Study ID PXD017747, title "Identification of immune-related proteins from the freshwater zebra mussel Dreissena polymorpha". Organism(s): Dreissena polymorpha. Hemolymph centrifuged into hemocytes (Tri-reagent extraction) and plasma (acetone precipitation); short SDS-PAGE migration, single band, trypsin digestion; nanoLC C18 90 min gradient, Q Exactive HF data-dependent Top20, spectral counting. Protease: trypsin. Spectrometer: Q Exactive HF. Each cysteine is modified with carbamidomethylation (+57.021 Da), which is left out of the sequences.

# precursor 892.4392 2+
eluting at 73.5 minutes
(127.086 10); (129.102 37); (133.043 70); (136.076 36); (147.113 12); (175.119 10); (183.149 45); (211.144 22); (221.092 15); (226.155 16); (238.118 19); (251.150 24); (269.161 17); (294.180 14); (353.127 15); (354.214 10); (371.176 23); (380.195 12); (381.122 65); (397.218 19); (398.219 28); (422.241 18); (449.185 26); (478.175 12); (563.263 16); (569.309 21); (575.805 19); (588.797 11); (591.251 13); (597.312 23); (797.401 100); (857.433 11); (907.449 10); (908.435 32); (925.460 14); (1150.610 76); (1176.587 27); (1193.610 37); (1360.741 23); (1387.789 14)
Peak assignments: {"y1 +K": 147.113, "y2 +F": 294.180, "y4 +GA": 422.241, "y5 +F": 569.309, "y7 +PM": 797.401, "y8 +Q": 925.460, "y10 +PK(carb)": 1193.610, "y10++": 597.312, "b2 +YG": 221.092, "b3 +C": 381.122, "b4 +P": 478.175, "y1-H2O": 129.102, "y8-NH3": 908.435, "y10-NH3": 1176.587, "y10-NH3++": 588.797, "a3": 353.127, "internal-PL-CO": 183.149, "internal-PL": 211.144, "internal-PK(carb)": 269.161, "internal-CPL": 371.176, "internal-PK(carb)Q": 397.218, "C(cam) immonium": 133.043, "Y immonium": 136.076}
Peptide call: YGCPLPK(carb)QPMFGAFK (confidence 90%)
Mods: carbamylation on K7 | Chemical formula: C83H122N20O20S2 | Monoisotopic mass: 1782.8586 Da | Intensity explained: 67% | Bonds covered: 10 of 14 | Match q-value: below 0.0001 | Observed mass: 1782.864 Da